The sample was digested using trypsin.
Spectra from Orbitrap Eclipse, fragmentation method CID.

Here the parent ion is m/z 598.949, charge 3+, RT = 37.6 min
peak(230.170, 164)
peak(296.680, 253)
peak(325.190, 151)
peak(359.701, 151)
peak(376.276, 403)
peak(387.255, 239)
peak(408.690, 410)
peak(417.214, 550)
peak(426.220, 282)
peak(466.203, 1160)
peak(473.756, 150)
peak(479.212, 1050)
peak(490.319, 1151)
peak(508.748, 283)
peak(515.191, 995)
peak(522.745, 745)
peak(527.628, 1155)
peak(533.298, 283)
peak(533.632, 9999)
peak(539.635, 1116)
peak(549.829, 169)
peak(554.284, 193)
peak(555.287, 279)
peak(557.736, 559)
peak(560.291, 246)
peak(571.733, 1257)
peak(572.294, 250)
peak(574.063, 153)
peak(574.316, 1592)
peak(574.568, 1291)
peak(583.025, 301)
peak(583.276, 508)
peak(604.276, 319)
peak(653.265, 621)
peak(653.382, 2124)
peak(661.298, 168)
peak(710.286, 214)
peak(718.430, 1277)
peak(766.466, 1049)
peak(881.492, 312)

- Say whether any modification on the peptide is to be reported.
  Yes. To report: a TMT 6/10/11-plex tag on the N-terminus, phosphorylation on S3, phosphorylation on S5 and a TMT 6/10/11-plex tag on K10.

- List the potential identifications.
  [TMT6plex]-RHS[Phospho]GS[Phospho]DIYNK[TMT6plex] - secure

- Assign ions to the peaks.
  230.17: whole tag; 296.68: b3-H3PO4++; 325.19: b4-H3PO4++; 376.28: y1+; 408.69: b5-H3PO4++; 466.20: b6-H3PO4++; 490.32: y2+; 515.19: b6++; 522.75: b7-H3PO4++; 571.73: b7++; 604.28: b8-H3PO4++; 653.27: b8++; 653.38: y3+; 661.30: b9-H3PO4++; 710.29: b9++; 766.47: y4+; 881.49: y5+